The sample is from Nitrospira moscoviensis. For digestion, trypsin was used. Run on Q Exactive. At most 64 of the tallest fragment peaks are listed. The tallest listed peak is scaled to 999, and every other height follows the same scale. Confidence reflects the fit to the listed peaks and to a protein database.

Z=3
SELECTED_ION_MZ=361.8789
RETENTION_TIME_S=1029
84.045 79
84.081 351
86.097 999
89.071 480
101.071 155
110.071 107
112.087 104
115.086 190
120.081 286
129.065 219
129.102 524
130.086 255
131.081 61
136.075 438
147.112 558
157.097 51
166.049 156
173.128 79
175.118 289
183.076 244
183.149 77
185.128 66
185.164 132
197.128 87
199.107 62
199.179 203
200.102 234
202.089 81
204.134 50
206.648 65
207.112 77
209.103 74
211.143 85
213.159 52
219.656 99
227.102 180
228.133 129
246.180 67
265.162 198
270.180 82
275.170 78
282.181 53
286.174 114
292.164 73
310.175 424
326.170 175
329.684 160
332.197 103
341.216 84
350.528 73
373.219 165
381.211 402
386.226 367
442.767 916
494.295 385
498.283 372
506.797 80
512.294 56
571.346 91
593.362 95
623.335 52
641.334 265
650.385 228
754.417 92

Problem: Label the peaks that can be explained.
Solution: 175.118 (y1 +R) | 373.219 (y3 +PT) | 265.162 (y4²⁺ +R) | 329.684 (y5²⁺ +E) | 386.226 (y6²⁺ +I) | 442.767 (y7²⁺ +L) | 506.797 (y8²⁺ +Q) | 200.102 (b2 +AQ) | 512.294 (y4-NH3) | 641.334 (y5-NH3) | 754.417 (y6-NH3) | 498.283 (y8-NH3²⁺) | 183.076 (b2-NH3) | 84.045 (imm. E-H2O) | 86.097 (imm. L/I) | 101.071 (imm. Q) | 112.087 (imm. R-NH3)

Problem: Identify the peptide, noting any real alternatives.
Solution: AQLIERPTR, near certain, 99%

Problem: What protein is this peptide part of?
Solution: Cupin (NITMOv2_4099, A0A0K2GHS6), residues 2 to 10.

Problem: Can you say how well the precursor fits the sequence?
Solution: Calc. m/z 361.8805, error -4.4 ppm.